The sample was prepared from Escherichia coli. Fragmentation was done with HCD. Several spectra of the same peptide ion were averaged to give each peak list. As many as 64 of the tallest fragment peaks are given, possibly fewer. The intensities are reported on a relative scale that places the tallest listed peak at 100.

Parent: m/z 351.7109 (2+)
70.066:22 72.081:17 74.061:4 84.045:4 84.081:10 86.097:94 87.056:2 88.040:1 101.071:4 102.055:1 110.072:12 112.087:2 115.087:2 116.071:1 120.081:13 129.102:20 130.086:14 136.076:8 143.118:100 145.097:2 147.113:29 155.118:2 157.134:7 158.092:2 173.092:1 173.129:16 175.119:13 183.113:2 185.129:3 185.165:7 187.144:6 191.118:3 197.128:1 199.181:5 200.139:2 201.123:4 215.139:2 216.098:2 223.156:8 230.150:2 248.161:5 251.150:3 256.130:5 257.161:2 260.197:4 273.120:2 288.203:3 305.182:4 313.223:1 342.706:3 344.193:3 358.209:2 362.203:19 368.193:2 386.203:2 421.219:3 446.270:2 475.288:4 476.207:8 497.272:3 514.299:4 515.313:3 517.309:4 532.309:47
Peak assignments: 147.113 (y1 +K), 248.161 (y2 +T), 305.182 (y3 +G), 362.203 (y4 +G), 475.288 (y5 +I), 532.309 (y6 +G), 129.102 (y1-H2O), 130.086 (y1-NH3), 230.150 (y2-H2O), 344.193 (y4-H2O), 173.092 (y4-NH3^2), 514.299 (y6-H2O), 143.118 (a2), 200.139 (a3), 342.706 (p-H2O^2), 216.098 (int. GGT), 74.061 (imm(T)), 84.081 (imm(K-NH3)), 86.097 (imm(L/I))
Best candidate: GLGIGGTK (99%)
Mods: none
Elemental formula: C30H55N9O10
Matched intensity: 62%
Bonds covered: 6 of 7
From protein: tRNA-specific 2-thiouridylase MnmA (mnmA, P25745)
Location: 245-252
Species: Escherichia coli
Residues the ladder does not order: G1-L2